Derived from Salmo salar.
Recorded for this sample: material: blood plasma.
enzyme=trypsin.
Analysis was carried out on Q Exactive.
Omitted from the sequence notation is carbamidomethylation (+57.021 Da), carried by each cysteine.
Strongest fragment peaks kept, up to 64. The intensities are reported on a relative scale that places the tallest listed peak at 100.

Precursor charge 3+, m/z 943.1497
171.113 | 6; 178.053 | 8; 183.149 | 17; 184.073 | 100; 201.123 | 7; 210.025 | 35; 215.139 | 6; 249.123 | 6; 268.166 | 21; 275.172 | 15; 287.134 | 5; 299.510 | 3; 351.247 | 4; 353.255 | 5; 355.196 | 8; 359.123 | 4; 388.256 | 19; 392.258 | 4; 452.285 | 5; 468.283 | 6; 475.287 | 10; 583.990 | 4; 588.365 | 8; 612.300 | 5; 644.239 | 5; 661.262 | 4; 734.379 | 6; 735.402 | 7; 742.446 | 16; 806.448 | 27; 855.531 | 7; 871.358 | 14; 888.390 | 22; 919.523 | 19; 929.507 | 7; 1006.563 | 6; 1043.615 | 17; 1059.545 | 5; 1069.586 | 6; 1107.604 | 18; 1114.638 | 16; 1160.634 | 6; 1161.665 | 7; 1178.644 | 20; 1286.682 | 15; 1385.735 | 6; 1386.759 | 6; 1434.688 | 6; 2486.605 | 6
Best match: ANTENMNIFFSPLGIATSLAM(+15.99)LSLGAK
Estimated confidence: 0.99
Formula: C125H203N31O39S2
Calculated monoisotopic mass: 2826.4296 Da
Precursor error: -0.8 ppm
Protein's organism: Salmo salar
Peak labels:
171.113 | 6 <?>; 178.053 | 8 <?>; 183.149 | 17 <?>; 184.073 | 100 <?>; 201.123 | 7 <y2-NH3>; 210.025 | 35 <?>; 215.139 | 6 <?>; 249.123 | 6 <?>; 268.166 | 21 <int PLG>; 275.172 | 15 <y3>; 287.134 | 5 <b3>; 299.510 | 3 <?>; 351.247 | 4 <?>; 353.255 | 5 <?>; 355.196 | 8 <int SPLG>; 359.123 | 4 <?>; 388.256 | 19 <y4>; 392.258 | 4 <?>; 452.285 | 5 <int PLGIA>; 468.283 | 6 <?>; 475.287 | 10 <y5>; 583.990 | 4 <?>; 588.365 | 8 <y6>; 612.300 | 5 <?>; 644.239 | 5 <b6-NH3>; 661.262 | 4 <b6>; 734.379 | 6 <?>; 735.402 | 7 <y7>; 742.446 | 16 <y8-CH4SO>; 806.448 | 27 <y8>; 855.531 | 7 <y9-CH4SO>; 871.358 | 14 <b8-NH3>; 888.390 | 22 <b8>; 919.523 | 19 <y9>; 929.507 | 7 <?>; 1006.563 | 6 <y10>; 1043.615 | 17 <y11-CH4SO>; 1059.545 | 5 <?>; 1069.586 | 6 <?>; 1107.604 | 18 <y11>; 1114.638 | 16 <?>; 1160.634 | 6 <y12-H2O>; 1161.665 | 7 <?>; 1178.644 | 20 <y12>; 1286.682 | 15 <?>; 1385.735 | 6 <?>; 1386.759 | 6 <?>; 1434.688 | 6 <?>; 2486.605 | 6 <?>